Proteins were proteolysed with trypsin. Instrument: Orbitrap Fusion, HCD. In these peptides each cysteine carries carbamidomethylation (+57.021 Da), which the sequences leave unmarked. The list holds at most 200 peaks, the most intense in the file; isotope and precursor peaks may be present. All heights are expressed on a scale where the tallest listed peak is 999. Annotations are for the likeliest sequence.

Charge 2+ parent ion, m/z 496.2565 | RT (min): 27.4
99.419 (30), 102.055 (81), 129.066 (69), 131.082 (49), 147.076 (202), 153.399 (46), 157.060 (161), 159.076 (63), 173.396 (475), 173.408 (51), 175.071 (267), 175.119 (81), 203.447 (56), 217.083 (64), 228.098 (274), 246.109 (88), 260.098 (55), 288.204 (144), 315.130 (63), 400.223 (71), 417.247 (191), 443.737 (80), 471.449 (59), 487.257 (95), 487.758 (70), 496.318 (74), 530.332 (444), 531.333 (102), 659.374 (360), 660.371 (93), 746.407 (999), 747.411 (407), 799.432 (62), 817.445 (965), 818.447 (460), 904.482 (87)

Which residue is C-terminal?
That is arginine (R).

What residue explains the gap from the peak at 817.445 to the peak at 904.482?
For a gap of 87.037, the match is serine (S), with residue mass 87.032.

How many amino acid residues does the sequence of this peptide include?
Peptide length = 9 residues.

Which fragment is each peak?
| m/z | ion |
|---|---|
| 746.41 | y6 |
| 817.45 | y7 |
| 818.45 | y7+i |
| 530.33 | y4 |
| 747.41 | y6+i |
| 659.37 | y5 |
| 228.10 | b3-18 |
| 175.07 | b2 |
| 147.08 | a2 |
| 417.25 | y3 |
| 157.06 | b2-18 |
| 288.20 | y2 |
| 531.33 | y4+i |
| 487.26 | precursor-18^2 |
| 246.11 | b3 |
| 904.48 | y8 |
| 175.12 | y1 |
| 102.06 | Imm-E |
| 443.74 | y8-18^2 |
| 400.22 | y3-17 |
| 487.76 | precursor-18^2+i |
| 217.08 | int SE |
| 159.08 | int SA |
| 315.13 | b4-18 |
| 799.43 | y7-18 |
| 131.08 | int SA-28 |

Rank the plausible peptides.
1) SSASELQ[Deamidated]LR (0.99)

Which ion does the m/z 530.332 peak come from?
m/z 530.332 is due to y4, that is, the last 4 residues (LQLR), charge 1+.

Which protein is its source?
Uncharacterized protein (FEAC_23670, A0A0D8FRH9), residues 154 to 162.